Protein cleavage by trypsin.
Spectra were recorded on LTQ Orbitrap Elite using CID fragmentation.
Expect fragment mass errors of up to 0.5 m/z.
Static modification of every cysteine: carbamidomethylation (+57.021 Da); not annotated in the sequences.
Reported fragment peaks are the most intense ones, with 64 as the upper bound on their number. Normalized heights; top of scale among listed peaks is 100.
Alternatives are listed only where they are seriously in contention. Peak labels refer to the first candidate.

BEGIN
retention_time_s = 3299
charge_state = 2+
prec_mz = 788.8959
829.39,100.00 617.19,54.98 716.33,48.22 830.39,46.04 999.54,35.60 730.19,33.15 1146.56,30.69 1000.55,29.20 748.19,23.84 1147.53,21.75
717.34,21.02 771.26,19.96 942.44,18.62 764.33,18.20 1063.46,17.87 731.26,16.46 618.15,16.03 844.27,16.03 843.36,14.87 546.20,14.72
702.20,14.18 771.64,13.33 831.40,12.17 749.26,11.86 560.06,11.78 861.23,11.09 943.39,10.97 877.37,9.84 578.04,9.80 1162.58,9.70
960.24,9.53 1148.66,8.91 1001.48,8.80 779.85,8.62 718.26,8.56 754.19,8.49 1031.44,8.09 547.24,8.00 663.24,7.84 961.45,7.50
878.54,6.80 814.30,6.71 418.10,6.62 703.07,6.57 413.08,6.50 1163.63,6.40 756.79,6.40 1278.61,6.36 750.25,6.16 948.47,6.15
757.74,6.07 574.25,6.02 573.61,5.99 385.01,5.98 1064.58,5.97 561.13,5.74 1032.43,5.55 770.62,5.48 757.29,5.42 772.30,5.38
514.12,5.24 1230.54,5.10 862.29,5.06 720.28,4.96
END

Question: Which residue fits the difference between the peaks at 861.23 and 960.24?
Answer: The observed gap, 99.01, agrees with the residue mass of valine (V), 99.07.

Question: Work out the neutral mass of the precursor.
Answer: By the relation M = (m/z − 1.00728) × 2, M is 1575.777 Da.

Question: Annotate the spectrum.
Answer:
- 413.08: b4-H2O
- 418.10: y4
- 546.20: y5
- 560.06: b5-H2O
- 578.04: b5
- 617.19: y6 or b6-H2O
- 716.33: y7
- 717.34: y7 M+1
- 720.28: a7
- 730.19: b7-H2O
- 731.26: b7-H2O M+1
- 748.19: b7
- 749.26: b7 M+1
- 779.85: p-H2O^2+
- 829.39: y8
- 830.39: y8 M+1
- 843.36: b8-H2O
- 861.23: b8
- 862.29: b8 M+1
- 942.44: y9
- 943.39: y9 M+1
- 960.24: b9
- 999.54: y10
- 1031.44: b10
- 1032.43: b10 M+1
- 1146.56: y11
- 1147.53: y11 M+1
- 1230.54: b12

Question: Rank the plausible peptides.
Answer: ESDVM[Oxidation]GIIVAQAAEK
Probability: 99%

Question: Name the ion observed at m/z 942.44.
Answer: The signal at m/z 942.44 is annotated y9: the last 9 residues (IIVAQAAEK), charge 1+.